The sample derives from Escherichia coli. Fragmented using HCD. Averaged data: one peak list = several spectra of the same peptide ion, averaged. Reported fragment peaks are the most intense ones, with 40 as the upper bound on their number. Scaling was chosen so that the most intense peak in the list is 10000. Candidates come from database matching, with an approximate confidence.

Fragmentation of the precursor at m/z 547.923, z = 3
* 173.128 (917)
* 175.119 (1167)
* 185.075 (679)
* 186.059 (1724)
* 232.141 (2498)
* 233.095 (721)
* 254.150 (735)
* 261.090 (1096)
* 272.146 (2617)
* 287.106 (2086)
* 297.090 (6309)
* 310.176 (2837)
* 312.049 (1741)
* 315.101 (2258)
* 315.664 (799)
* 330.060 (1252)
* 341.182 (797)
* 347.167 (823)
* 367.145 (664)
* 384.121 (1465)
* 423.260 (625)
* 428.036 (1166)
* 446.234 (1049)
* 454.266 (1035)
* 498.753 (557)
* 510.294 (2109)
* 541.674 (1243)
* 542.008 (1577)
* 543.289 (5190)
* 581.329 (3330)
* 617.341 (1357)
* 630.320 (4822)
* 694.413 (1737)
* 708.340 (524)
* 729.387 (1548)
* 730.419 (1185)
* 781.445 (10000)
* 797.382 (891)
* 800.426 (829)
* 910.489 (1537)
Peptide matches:
1) MELSS(ph)LTAVSPVDGR, 0.40
2) MELSSLT(ph)AVSPVDGR, 0.30
3) MELS(ph)SLTAVSPVDGR, 0.25
Species: Escherichia coli
Ions assigned, assuming the first:
| m/z | ion |
|---|---|
| 175.119 | y1 |
| 232.141 | y2 |
| 347.167 | y3 |
| 446.234 | y4 |
| 543.289 | y5 |
| 272.146 | y5 2+ |
| 630.320 | y6 |
| 315.664 | y6 2+ |
| 729.387 | y7 |
| 800.426 | y8 |
| 261.090 | b2 |
| 233.095 | a2 |